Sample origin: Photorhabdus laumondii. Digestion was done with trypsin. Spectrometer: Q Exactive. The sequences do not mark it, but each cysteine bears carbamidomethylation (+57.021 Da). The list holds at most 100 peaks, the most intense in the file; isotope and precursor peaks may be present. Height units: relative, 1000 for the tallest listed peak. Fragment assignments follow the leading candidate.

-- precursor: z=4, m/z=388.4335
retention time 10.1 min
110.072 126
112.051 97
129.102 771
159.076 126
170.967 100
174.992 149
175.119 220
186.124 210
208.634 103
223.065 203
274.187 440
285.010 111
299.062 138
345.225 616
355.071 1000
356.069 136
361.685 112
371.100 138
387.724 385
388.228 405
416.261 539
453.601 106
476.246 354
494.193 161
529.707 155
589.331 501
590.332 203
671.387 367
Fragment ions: 175.119 = y1 +R | 274.187 = y2 +V | 345.225 = y3 +A | 416.261 = y4 +A | 208.634 = y4++ | 671.387 = y7 +PSA | 110.072 = H immonium
Putative IDs:
- NGTHADHM[+15.9949]PSAAAVR (fairly confident)
Molecular formula: C62H99N23O22S; Calculated mass: 1549.7056 Da; Precursor error: -0.4 ppm; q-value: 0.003; Source protein: Killer protein of pyocin s3 (GPY51_13220, A0A6L9JLV3); Location: 441-455; Measured neutral mass: 1549.705 Da; Stretches of unproven order: N1-M8, P9-A11